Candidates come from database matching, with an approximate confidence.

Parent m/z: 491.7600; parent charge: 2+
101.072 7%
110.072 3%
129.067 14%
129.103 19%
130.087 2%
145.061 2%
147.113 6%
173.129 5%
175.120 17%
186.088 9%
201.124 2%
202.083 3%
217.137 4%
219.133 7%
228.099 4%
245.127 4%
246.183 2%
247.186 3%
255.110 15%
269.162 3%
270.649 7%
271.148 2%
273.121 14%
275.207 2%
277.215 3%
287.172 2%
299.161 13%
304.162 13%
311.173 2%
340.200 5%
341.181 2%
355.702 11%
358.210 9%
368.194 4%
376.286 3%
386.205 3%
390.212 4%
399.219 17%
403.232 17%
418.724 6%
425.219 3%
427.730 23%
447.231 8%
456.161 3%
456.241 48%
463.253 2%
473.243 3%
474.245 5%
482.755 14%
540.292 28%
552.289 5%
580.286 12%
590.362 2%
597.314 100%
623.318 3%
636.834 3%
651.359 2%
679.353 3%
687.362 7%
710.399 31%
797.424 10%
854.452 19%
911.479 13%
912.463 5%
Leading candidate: AGGSLGHVER (99%)
Intensity explained: 82% | Precursor neutral mass: 981.505 Da
Assigned peaks: 597.314 is y5; 456.241 is y9^2; 710.399 is y6; 540.292 is y4; 427.730 is y8^2; 854.452 is y8; 175.120 is y1; 403.232 is y3; 399.219 is y7^2; 255.110 is b4-18; 129.067 is b2; 273.121 is b4; 482.755 is parent-18^2; 299.161 is y5^2; 911.479 is y9; 304.162 is y2; 580.286 is b7; 355.702 is y6^2; 797.424 is y7; 358.210 is a5; 186.088 is b3; 447.231 is y9-18^2; 101.072 is a2; 418.724 is y8-18^2; 552.289 is a7; 173.129 is int SL-28; 368.194 is b5-18; 245.127 is a4; 390.212 is y7-18^2; 202.083 is int GGS; 386.205 is b5; 425.219 is b6-18; 110.072 is immonium H; 679.353 is b8; 145.061 is int GS; 201.124 is int SL; 651.359 is a8

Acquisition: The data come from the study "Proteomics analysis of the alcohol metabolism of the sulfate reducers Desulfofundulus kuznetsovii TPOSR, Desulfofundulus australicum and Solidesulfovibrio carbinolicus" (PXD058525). Proteins were digested with trypsin. Instrument used: Orbitrap Exploris 480. Fragmentation used: HCD.